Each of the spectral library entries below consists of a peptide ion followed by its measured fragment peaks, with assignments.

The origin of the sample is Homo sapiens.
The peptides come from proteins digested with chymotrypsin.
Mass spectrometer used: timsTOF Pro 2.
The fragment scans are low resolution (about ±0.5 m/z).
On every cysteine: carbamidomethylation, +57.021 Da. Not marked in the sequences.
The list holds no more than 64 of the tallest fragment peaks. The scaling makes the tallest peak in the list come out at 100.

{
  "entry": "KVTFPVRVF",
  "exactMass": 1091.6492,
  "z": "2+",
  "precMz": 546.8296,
  "msms": {"865.5": [100, "y7"],"617.4": [65, "y5"],"866.5": [57, "y7 M+1"],"964.6": [31, "y8"],"764.5": [27, "y6"],"618.4": [24, "y5 M+1"],"965.6": [18, "y8 M+1"],"765.5": 12,"448.3": [11, "a4"],"867.5": 10,"476.3": [9, "b4"],"538.3": 8,"833.3": 6,"766.5": 5,"672.4": [5, "b6"],"822.5": 4,"435.3": 4,"520.3": [4, "y4"],"700.4": 4,"966.6": 4,"619.4": 4,"537.9": [4, "parent-H2O 2+"],"311.2": [4, "b3-H2O"],"228.2": [4, "b2"],"847.5": [4, "y7-H2O"],"821.5": 3,"654.4": [3, "b6-H2O"],"460.3": 3,"544.3": 3,"775.4": 3,"696.4": 3,"764.5": 3,"611.6": 3,"404.3": [3, "y3-NH3"],"415.3": 2,"336.2": 2,"433.3": [2, "y7 2+"],"975.5": 2,"571.8": 2,"231.2": 2,"309.2": [2, "y5 2+"],"421.3": [2, "y3"],"309.7": 2,"388.7": 2,"538.8": 2,"329.3": [2, "b3"],"489.3": 2,"464.3": 2,"600.4": [2, "y5-NH3"],"665.4": 2,"966.6": 2,"718.4": 2,"811.5": 2,"686.4": 2,"227.2": 2,"302.2": 2,"473.3": 2,"524.3": 2,"435.3": 2,"725.9": 2,"579.0": 2,"784.5": 2,"573.4": [2, "b5"],"711.9": 2}
}
Posterior probability: 0.99

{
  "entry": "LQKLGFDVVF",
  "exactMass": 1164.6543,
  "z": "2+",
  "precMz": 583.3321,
  "msms": {"901.5": [100, "b8"],"660.4": 67,"802.5": [49, "b7"],"902.5": 32,"401.8": [23, "b7 2+"],"486.8": 16,"478.8": 14,"265.2": [13, "y2"],"759.4": 13,"788.4": 11,"451.3": [11, "b8 2+"],"661.4": 10,"924.5": [10, "y8"],"240.2": 10,"483.4": [10, "b4"],"319.2": 9,"1000.6": [9, "b9"],"437.8": 9,"803.5": [8, "b7 M+1"],"487.3": 7,"438.3": 7,"475.2": 7,"346.2": [7, "y3-H2O"],"647.4": 7,"543.3": 7,"1000.6": 7,"594.4": 7,"731.4": 7,"659.4": [6, "a6"],"385.7": 6,"434.2": 6,"531.8": 6,"469.3": 6,"829.5": 6,"373.3": 6,"464.3": 6,"446.3": 6,"760.5": 6,"629.7": 6,"784.5": [6, "b7-H2O"],"804.5": 6,"438.2": 5,"767.4": 5,"901.6": 5,"638.4": 5,"561.3": 5,"1001.6": [5, "b9 M+1"],"451.8": 5,"632.4": 5,"662.4": 5,"687.4": [5, "b6"],"769.5": 5,"839.9": 5,"873.5": [5, "a8"],"925.5": [5, "y8 M+1"],"286.2": 5,"375.2": 5,"562.3": 5,"518.3": 4,"541.4": 4,"674.4": 4,"718.8": 4,"1035.5": [4, "y9-NH3"],"384.2": 4}
}
Posterior probability: 0.99

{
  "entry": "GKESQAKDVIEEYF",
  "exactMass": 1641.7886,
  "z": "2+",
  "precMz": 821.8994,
  "msms": {"739.4": [100, "b13 2+"],"657.8": [72, "b12 2+"],"739.9": 70,"658.4": 54,"740.4": 38,"329.2": [27, "y2"],"813.9": 27,"725.9": 21,"693.4": 21,"587.3": [21, "y4"],"593.3": 19,"663.9": 18,"725.4": 17,"602.3": 17,"681.9": 16,"943.5": [15, "b9"],"586.3": 14,"664.4": 13,"730.4": 13,"707.4": 13,"1186.6": 12,"726.4": 12,"726.9": 12,"302.2": 11,"749.4": 11,"1314.6": [10, "b12"],"682.4": [10, "y5-H2O"],"687.4": 10,"943.5": 10,"624.8": 10,"774.1": 10,"514.3": 9,"1057.6": 9,"846.4": 9,"674.3": 9,"770.4": 9,"812.9": [9, "parent-H2O 2+"],"857.5": 9,"692.9": 9,"664.9": 9,"643.9": 8,"373.2": 8,"440.2": [8, "y3-H2O"],"944.6": [8, "b9 M+1"],"596.7": 8,"512.3": [8, "b5-H2O"],"740.4": 8,"799.4": [8, "y6"],"601.3": [8, "b6"],"608.3": 8,"1095.6": [8, "y9-H2O"],"1096.6": [8, "y9-NH3"],"535.3": 8,"686.4": 8,"1038.6": [8, "b10-H2O"],"720.8": 8,"675.3": 8,"915.5": [8, "a9"],"664.4": 8,"458.3": [8, "y3"],"677.3": 8,"551.3": 8,"811.8": 7,"824.4": 7}
}
Posterior probability: 0.99

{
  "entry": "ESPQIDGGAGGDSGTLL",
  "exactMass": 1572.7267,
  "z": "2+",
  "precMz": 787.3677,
  "msms": {"555.3": [100, "b5"],"442.2": [36, "b4"],"855.4": [32, "b9"],"656.8": 31,"670.3": [30, "b6"],"339.2": 28,"527.3": [23, "a5"],"1019.4": [22, "y12"],"713.3": 20,"556.3": [19, "b5 M+1"],"656.3": 18,"713.3": 16,"537.3": [15, "b5-H2O"],"778.9": 15,"588.3": 15,"757.3": 15,"870.4": 14,"677.8": 14,"590.8": 14,"847.4": [13, "y10"],"642.3": [13, "a6"],"769.4": 13,"1329.5": [13, "b15"],"905.4": 13,"1001.5": [12, "y12-H2O"],"457.2": 12,"719.4": [12, "y8"],"904.4": [12, "y11"],"721.4": 12,"425.2": [12, "b4-NH3"],"558.2": 12,"406.2": 12,"670.9": 12,"784.4": [12, "b8"],"712.8": 11,"837.4": [11, "b9-H2O"],"535.3": 11,"1210.5": [11, "b14-H2O"],"790.4": [10, "y9"],"856.4": [10, "b9 M+1"],"659.3": 10,"1330.5": [10, "b15 M+1"],"647.3": 10,"598.7": 10,"727.3": [10, "b7"],"622.3": 9,"811.4": 9,"572.3": 9,"730.3": 9,"607.7": 9,"254.2": 9,"775.3": 9,"912.4": [9, "b10"],"1133.5": 9,"511.6": 9,"665.8": 9,"778.9": 8,"331.2": 8,"454.3": 8,"502.2": 8,"596.3": 8,"664.8": 8,"1312.5": [8, "b15-NH3"],"747.3": 8}
}
Posterior probability: 0.99

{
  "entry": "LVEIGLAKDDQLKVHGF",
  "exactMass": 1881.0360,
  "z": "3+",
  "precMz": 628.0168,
  "msms": {"835.5": [100, "y15 2+"],"836.0": 75,"714.4": [61, "y13 2+"],"714.9": 46,"836.5": 41,"770.9": [33, "y14 2+"],"771.4": 32,"557.3": [21, "y15 3+"],"342.2": [21, "b3"],"885.0": [19, "y16 2+"],"715.4": 16,"551.3": 15,"590.3": [15, "y16 3+"],"557.7": 15,"551.7": 15,"360.2": [14, "y3"],"826.4": [13, "y15-H2O 2+"],"590.7": 12,"886.0": 11,"587.3": [10, "y5"],"837.0": 10,"558.0": 10,"459.3": [9, "y4"],"885.5": 9,"826.9": 8,"771.9": 8,"827.4": 7,"213.2": [7, "b2"],"660.9": 7,"710.9": 6,"583.5": 6,"830.5": [6, "b15 2+"],"603.4": 6,"724.4": 6,"300.2": 5,"514.3": 5,"482.6": 5,"630.3": 5,"514.3": 5,"686.9": 4,"724.9": 4,"593.8": [4, "y10 2+"],"631.9": 4,"594.3": 4,"685.9": [4, "y12 2+"],"476.6": 4,"622.0": 3,"831.0": 3,"427.3": 3,"761.4": 3,"776.8": 3,"567.7": 3,"624.2": 3,"455.3": [3, "b4"],"625.0": 3,"660.4": 3,"474.7": 3,"472.3": [3, "y8 2+"],"697.4": 3,"714.2": 3,"1025.3": 3,"460.7": 3,"970.5": 3,"640.9": 3}
}
Posterior probability: 0.99